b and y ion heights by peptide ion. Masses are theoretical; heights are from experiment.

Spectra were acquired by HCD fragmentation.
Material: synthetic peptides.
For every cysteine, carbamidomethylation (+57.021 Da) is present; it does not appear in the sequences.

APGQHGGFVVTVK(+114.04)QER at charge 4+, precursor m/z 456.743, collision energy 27
169.097	90	b2+
175.119	140	y1+
226.119	20	b3+
246.122	20	b5++
304.162	190	y2+
337.683	300	y4++
354.177	20	b4+
387.217	250	y5++
426.212	220	b9++
432.220	669	y3+
437.741	220	y6++
475.746	120	b10++
487.275	70	y7++
526.270	140	b11++
533.618	60	y13+++
552.625	120	y14+++
584.976	180	y15+++
610.343	40	y9++
667.365	30	y11++
674.358	999	y4+
735.894	30	y12++
752.347	110	b8+
773.426	320	y5+
851.416	220	b9+
874.474	450	y6+
950.484	80	b10+
973.543	90	y7+

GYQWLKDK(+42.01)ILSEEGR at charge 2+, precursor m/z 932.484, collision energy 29
221.092	120	b2+
232.140	230	y2+
349.151	829	b3+
361.183	130	y3+
490.226	110	y4+
535.230	370	b4+
577.258	440	y5+
608.830	250	y10++
648.314	90	b5+
665.372	90	y11++
690.342	420	y6+
758.412	400	y12++
803.426	260	y7+
822.441	320	y13++
891.436	70	b7+
973.531	330	y8+
1088.558	999	y9+
1174.625	100	b9+
1216.653	879	y10+
1329.737	689	y11+
1515.817	380	y12+

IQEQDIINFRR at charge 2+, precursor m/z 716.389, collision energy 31
175.119	500	y1+
242.150	500	b2+
331.220	40	y2+
353.211	30	y5++
371.193	170	b3+
409.753	999	y6++
467.267	110	y7++
478.288	40	y3+
499.251	60	b4+
531.296	679	y8++
592.331	80	y4+
595.817	200	y9++
614.278	360	b5+
659.847	440	y10++
705.415	150	y5+
727.362	100	b6+
818.500	539	y6+
840.446	50	b7+
933.526	70	y7+
1190.628	170	y9+
1257.659	240	b10+

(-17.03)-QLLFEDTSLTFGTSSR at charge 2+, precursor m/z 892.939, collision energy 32
175.119	250	y1+
262.151	130	y2+
338.207	849	b3+
349.183	330	y3+
450.231	170	y4+
485.276	360	b4+
507.252	769	y5+
614.318	180	b5+
654.321	619	y6+
729.345	110	b6+
755.368	999	y7+
830.393	190	b7+
868.452	380	y8+
955.484	639	y9+
1056.532	500	y10+
1171.559	599	y11+
1300.602	440	y12+
1447.670	130	y13+

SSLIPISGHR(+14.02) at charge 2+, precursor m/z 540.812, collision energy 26
189.135	20	y1+
288.155	330	b3+
340.696	210	y6++
383.215	20	y3+
397.238	50	y7++
401.239	100	b4+
470.247	40	y4+
583.331	20	y5+
680.384	999	y6+
755.430	20	b8+
793.468	40	y7+

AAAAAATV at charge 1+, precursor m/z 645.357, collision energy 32
143.081	140	b2+
214.119	679	b3+
219.134	150	y2+
285.156	999	b4+
290.171	30	y3+
356.193	979	b5+
427.230	300	b6+
432.245	20	y5+
528.278	80	b7+

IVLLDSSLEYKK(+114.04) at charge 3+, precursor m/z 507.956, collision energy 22
213.160	450	b2+
261.156	40	y1+
326.244	100	b3+
389.251	50	y2+
397.724	30	y5++
439.328	30	b4+
484.756	30	y7++
542.269	110	y8++
552.314	150	y3+
554.355	10	b5+
598.812	230	y9++
641.387	10	b6+
655.354	999	y10++
681.357	230	y4+
704.888	190	y11++
728.419	30	b7+
794.441	80	y5+
881.473	50	y6+
968.505	50	y7+
1083.532	140	y8+
1196.616	20	y9+

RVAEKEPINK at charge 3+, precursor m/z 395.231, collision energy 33
147.113	350	y1+
236.150	290	y4++
256.177	120	b2+
261.156	859	y2+
327.214	450	b3+
357.201	639	b6++
374.240	220	y3+
405.727	210	b7++
456.257	999	b4+
462.269	80	b8++
471.293	749	y4+
584.352	569	b5+
713.394	300	b6+

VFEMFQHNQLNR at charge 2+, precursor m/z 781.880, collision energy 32
175.119	160	y1+
247.144	609	b2+
289.162	150	y2+
376.187	619	b3+
391.207	130	y6++
402.246	140	y3+
455.236	30	y7++
507.227	100	b4+
528.770	170	y8++
530.305	170	y4+
581.261	10	b9++
594.291	340	y9++
644.347	549	y5+
654.296	50	b5+
658.812	280	y10++
732.346	380	y11++
781.406	999	y6+
909.465	609	y7+
919.413	50	b7+
1033.456	40	b8+
1056.533	629	y8+
1161.515	40	b9+
1187.574	350	y9+
1274.599	20	b10+
1316.616	370	y10+
1388.642	20	b11+
1463.685	50	y11+

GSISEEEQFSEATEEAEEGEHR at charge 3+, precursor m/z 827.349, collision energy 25
145.061	30	b2+
175.119	30	y1+
258.145	20	b3+
345.177	70	b4+
498.242	70	y4+
603.262	20	b6+
627.284	30	y5+
629.271	20	y11++
693.792	30	y12++
732.305	50	b7+
737.308	190	y13++
756.327	20	y6+
810.842	200	y14++
874.872	220	y15++
939.393	350	y16++
956.407	20	y8+
1003.914	500	y17++
1068.435	460	y18++
1085.449	80	y9+
1111.951	999	y19++
1168.494	40	y20++
1186.497	80	y10+
1257.534	30	y11+
1473.609	30	y13+

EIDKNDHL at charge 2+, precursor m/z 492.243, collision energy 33
132.102	60	y1+
243.134	70	b2+
269.161	370	y2+
313.666	100	y5++
358.167	50	b6++
371.180	230	y6++
384.188	130	y3+
426.696	420	b7++
427.722	130	y7++
498.231	330	y4+
600.299	20	b5+
626.326	280	y5+
715.326	90	b6+
741.353	999	y6+
852.385	100	b7+